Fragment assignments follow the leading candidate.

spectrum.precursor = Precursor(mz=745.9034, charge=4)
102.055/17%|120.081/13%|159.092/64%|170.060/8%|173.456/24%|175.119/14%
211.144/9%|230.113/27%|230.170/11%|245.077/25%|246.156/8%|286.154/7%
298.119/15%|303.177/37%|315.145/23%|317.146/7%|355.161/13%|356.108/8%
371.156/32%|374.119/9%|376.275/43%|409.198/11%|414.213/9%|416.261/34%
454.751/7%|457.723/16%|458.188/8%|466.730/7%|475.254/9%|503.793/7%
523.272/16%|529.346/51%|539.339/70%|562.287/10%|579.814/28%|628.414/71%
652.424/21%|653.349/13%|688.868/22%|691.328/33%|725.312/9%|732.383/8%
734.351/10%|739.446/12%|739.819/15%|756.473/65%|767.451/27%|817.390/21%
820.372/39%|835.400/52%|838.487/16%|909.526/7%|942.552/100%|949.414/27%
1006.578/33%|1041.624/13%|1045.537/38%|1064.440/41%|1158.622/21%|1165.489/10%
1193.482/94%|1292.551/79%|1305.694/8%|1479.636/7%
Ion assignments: 120.081 is Imm-F, 230.170 is tag ion, 355.161 is internal DPAA, 371.156 is internal PGTD, 376.275 is y_1, 503.793 is y_7++, 539.339 is y_2, 652.424 is y_3, 688.868 is y_11++, 732.383 is y_12++, 734.351 is b_5, 767.451 is y_4, 817.390 is b_6-H2O, 835.400 is b_6, 838.487 is y_5, 909.526 is y_6, 1006.578 is y_7, 1045.537 is b_8, 1158.622 is b_9, 1305.694 is b_10
First choice: [TMT6plex]-DSNSTTPLIFVLSPGTDPAADLYK[TMT6plex], 99%
Formula: C129[13C]8H216N28[15N]2O43; Mass error: -0.1 ppm; Share of listed intensity explained: 29%; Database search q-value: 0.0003; Organism: Homo sapiens; Observed mass: 2979.584 Da; Order not fixed by the main ion series: D1-T5, P7-L8, V11-L12, P14-D17
Probably mixed in: [TMT6plex]-MNSEEEDEVWQVIIGAR (3+, m/z 745.37): 175.119 is y_1, 246.156 is y_2, 303.177 is y_3, 416.261 is y_4, 475.254 is b_2, 529.346 is y_5, 562.287 is b_3, 628.414 is y_6, 691.328 is b_4, 756.473 is y_7, 820.372 is b_5, 942.552 is y_8, 949.414 is b_6, 1041.624 is y_9, 1064.440 is b_7, 1193.482 is b_8, 1292.551 is b_9

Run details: In terms of species, the sample is from Homo sapiens. Recorded for this sample: material: sperm from semen; clinical group: normal. Protein digestion was performed with trypsin. For these measurements the instrument was Orbitrap Fusion and fragmentation was done by HCD.